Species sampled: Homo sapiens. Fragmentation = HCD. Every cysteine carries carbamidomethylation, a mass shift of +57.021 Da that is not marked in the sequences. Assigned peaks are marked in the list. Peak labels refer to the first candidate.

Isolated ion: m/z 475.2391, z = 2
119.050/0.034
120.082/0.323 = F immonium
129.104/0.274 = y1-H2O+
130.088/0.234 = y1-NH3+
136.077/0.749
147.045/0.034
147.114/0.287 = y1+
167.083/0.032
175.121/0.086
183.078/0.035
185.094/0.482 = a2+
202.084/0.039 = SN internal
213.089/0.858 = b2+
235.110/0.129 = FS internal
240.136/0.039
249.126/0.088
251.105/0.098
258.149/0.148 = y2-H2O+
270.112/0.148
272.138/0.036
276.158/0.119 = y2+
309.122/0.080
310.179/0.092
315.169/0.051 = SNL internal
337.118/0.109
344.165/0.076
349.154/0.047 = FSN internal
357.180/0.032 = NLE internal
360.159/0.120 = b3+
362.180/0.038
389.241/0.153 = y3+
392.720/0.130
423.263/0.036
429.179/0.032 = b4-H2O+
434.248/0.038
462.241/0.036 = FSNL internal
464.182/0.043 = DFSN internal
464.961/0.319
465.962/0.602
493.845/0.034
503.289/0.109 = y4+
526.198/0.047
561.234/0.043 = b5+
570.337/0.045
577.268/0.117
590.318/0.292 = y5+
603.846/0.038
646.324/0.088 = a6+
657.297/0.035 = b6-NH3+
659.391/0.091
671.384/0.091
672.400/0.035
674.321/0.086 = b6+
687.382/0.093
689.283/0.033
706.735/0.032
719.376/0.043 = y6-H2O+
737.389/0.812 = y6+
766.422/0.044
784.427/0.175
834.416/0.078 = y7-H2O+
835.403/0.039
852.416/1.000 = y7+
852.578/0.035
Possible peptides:
* PDFSNLEK (99%)
Modified residues: none; Chemical formula: C42H64N10O15; Monoisotopic mass: 948.4553 Da; Error: +8.8 ppm; Share of listed intensity explained: 61%; Cleavages seen: 7 of 7; Species: Homo sapiens; Order taken from the database: none